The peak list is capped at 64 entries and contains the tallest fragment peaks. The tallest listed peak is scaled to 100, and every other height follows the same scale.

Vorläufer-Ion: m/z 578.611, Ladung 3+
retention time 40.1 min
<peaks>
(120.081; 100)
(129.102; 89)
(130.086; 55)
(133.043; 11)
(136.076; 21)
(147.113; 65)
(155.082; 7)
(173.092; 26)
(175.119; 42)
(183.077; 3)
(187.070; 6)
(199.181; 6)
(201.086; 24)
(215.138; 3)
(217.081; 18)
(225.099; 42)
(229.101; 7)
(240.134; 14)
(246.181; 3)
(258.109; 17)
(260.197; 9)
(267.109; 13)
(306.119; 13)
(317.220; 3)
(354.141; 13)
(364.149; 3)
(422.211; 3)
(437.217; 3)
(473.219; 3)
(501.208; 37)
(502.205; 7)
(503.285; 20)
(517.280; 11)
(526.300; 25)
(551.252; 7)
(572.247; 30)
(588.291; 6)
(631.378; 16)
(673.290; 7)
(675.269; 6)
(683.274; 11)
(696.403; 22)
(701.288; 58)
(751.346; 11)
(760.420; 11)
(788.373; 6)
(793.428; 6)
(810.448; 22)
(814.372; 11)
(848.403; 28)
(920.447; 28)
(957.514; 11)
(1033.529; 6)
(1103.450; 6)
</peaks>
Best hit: HSEFAELC[+57.0215]EKGEAVK
Match confidence: 99%
Molecular formula: C74H116N20O26S
Explained intensity: 70%
Bonds covered: 12 of 14
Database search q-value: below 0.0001
Order taken from the database: H1-S2, G11-E12
Assignments: 120.081 [imm(F)], 129.102 [y1-H2O], 130.086 [y1-NH3], 133.043 [imm(C(cam))], 147.113 [y1], 173.092 [AE-CO internal], 183.077 [AE-H2O internal], 187.070 [GE internal], 201.086 [AE internal], 217.081 [SE internal], 225.099 [b2], 246.181 [y2], 258.109 [GEA internal], 317.220 [y3], 354.141 [b3], 364.149 [SEF internal], 501.208 [b4], 503.285 [y5], 572.247 [b5], 631.378 [y6], 673.290 [a6], 683.274 [b6-H2O], 701.288 [b6], 760.420 [y7], 814.372 [b7], 920.447 [y8], 1033.529 [y9], 1103.450 [b9]

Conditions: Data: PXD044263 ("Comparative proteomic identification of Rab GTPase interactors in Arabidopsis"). Species of origin: Arabidopsis thaliana. The protease here was trypsin. Instrument = Q Exactive.